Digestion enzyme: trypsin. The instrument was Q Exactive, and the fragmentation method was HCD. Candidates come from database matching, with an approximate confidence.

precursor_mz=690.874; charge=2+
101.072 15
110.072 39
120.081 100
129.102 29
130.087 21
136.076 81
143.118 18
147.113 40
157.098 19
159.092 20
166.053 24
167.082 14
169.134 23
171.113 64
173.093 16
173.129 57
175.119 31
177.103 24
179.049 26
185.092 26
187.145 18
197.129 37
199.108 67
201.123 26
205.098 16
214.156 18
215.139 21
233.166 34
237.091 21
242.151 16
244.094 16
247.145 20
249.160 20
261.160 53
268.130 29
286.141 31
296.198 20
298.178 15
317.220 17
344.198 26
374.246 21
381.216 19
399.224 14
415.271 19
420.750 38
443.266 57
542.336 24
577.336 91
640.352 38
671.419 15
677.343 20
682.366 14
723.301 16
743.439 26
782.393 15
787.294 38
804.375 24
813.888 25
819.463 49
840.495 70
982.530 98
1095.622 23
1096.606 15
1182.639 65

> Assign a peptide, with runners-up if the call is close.
TPSLYELPYGIK
Chance of being right: 99%

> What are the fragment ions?
y1-18 = 129.102, y1-17 = 130.087, imm. Y = 136.076, y1 = 147.113, a2 = 171.113, b2 = 199.108, b3-18 = 268.130, b3 = 286.141, internal PSL = 298.178, y3 = 317.220, b4-18 = 381.216, b4 = 399.224, y5 = 577.336, y11^2+ = 640.352, p-17^2+ = 682.366, y7 = 819.463, y8 = 982.530, y9 = 1095.622, y10 = 1182.639